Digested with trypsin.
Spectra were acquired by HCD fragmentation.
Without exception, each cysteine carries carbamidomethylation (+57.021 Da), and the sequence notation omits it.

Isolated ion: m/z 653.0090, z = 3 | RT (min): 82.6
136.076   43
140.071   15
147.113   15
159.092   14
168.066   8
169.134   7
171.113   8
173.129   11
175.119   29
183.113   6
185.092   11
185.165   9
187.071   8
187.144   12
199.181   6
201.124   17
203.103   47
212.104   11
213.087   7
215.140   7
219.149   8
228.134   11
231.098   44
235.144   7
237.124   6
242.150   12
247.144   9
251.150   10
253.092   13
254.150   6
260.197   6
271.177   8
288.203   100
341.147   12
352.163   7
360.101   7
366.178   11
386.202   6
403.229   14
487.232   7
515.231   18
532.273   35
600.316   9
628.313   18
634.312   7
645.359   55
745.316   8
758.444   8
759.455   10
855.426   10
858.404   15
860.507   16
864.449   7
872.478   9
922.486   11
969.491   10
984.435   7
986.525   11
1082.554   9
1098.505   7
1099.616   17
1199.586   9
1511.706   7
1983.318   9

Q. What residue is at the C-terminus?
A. R, arginine.

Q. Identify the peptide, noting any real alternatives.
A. TEYVDHILNNLLEDIR (99%)

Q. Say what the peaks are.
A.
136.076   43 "immonium Y"
140.071   15 "?"
147.113   15 "?"
159.092   14 "?"
168.066   8 "?"
169.134   7 "?"
171.113   8 "?"
173.129   11 "?"
175.119   29 "y1"
183.113   6 "?"
185.092   11 "?"
185.165   9 "?"
187.071   8 "?"
187.144   12 "?"
199.181   6 "?"
201.124   17 "?"
203.103   47 "a2"
212.104   11 "?"
213.087   7 "b2-H2O"
215.140   7 "?"
219.149   8 "?"
228.134   11 "internal-LN"
231.098   44 "b2"
235.144   7 "?"
237.124   6 "?"
242.150   12 "?"
247.144   9 "?"
251.150   10 "internal-HI"
253.092   13 "internal-DH"
254.150   6 "?"
260.197   6 "?"
271.177   8 "y2-NH3"
288.203   100 "y2"
341.147   12 "?"
352.163   7 "internal-VDH"
360.101   7 "?"
366.178   11 "internal-DHI"
386.202   6 "y3-NH3"
403.229   14 "y3"
487.232   7 "?"
515.231   18 "?"
532.273   35 "y4"
600.316   9 "?"
628.313   18 "?"
634.312   7 "?"
645.359   55 "y5"
745.316   8 "b6"
758.444   8 "y6"
759.455   10 "?"
855.426   10 "?"
858.404   15 "b7"
860.507   16 "?"
864.449   7 "?"
872.478   9 "y7"
922.486   11 "?"
969.491   10 "y8-NH3"
984.435   7 "?"
986.525   11 "y8"
1082.554   9 "?"
1098.505   7 "?"
1099.616   17 "y9"
1199.586   9 "b10"
1511.706   7 "?"
1983.318   9 "?"

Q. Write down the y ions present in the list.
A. y1, y2, y3, y4, y5, y6, y7, y8 and y9.

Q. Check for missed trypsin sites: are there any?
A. The peptide contains none.